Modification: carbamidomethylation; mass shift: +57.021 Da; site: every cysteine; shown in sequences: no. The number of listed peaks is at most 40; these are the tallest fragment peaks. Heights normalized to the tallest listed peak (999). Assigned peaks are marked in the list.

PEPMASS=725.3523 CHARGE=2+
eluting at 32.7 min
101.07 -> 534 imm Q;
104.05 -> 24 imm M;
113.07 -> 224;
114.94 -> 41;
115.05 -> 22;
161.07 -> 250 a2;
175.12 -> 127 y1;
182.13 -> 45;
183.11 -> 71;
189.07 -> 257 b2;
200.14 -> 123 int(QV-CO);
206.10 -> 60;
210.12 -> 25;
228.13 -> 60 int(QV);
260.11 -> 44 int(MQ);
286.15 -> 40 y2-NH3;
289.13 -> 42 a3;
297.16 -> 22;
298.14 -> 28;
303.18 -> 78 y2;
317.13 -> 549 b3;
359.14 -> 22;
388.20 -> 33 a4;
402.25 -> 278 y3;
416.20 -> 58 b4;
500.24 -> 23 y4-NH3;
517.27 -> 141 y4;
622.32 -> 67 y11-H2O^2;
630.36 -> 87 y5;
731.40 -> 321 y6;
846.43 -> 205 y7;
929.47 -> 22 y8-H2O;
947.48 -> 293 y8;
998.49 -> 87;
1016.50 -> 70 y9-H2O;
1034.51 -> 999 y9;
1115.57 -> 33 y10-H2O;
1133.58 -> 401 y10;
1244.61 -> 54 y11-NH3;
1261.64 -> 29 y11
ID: GMQVSTDTLDVQR - 99%
Mods: none | Elemental formula: C58H100N18O23S | Share of listed intensity explained: 89% | Bonds covered: 11 of 12 | Precursor neutral mass: 1448.690 Da | Stretches of unproven order: G1-M2

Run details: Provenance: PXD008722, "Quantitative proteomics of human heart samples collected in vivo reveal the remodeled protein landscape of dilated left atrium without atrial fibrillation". Species of origin: Homo sapiens. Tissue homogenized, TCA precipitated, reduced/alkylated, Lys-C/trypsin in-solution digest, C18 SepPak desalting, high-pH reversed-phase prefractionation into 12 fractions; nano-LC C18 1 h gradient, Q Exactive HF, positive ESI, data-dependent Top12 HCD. Digestion protease: trypsin. The fragmentation method was HCD.